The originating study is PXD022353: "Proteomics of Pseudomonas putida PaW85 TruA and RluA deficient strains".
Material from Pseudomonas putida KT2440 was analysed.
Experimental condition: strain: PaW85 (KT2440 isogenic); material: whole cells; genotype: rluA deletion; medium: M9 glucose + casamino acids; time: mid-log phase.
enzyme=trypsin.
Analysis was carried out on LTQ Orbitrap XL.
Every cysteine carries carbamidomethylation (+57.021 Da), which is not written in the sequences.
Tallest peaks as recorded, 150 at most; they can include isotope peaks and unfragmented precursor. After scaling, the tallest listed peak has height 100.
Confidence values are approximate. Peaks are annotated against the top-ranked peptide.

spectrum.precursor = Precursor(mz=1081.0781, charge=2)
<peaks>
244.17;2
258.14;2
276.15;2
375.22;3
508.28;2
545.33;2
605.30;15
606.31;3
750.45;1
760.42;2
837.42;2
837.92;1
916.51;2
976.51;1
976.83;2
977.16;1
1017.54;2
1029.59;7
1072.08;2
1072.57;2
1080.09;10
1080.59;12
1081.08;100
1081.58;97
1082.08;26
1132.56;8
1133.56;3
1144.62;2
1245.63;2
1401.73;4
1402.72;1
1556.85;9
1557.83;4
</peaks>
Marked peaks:
276.15  y2
375.22  y3
545.33  y5
760.42  y7
916.51  y9
1029.59  y10
1144.62  y11
1556.85  y15
605.30  b5
1017.54  b9
1132.56  b10
1245.63  b11
1401.73  b13
837.42  b16^2+
258.14  y2-18
1072.08  precursor-18^2+
1081.08  precursor^2+
606.31  b5 isotope
1072.57  precursor-18^2+ isotope
1081.58  precursor^2+ isotope
1082.08  precursor^2+ 2nd isotope
1133.56  b10 isotope
1402.72  b13 isotope
Proposed peptide: GIYRN(deam)GEIIDLGVSQGLVEK, highly likely, 85%; else other, less likely, 15%
Molecular formula: C95H157N25O32 | Theoretical neutral mass: 2160.1426 Da | Error: -0.5 ppm | Share of listed intensity explained: 89% | Bonds covered: 9 of 19 | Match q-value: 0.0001 | Protein: Protein RecA (recA, Q88ME4) | Taxon: Pseudomonas putida | Order not shown by the fragments: G1-N5, G6-I9, G12-V13, S14-Q15, E19-K20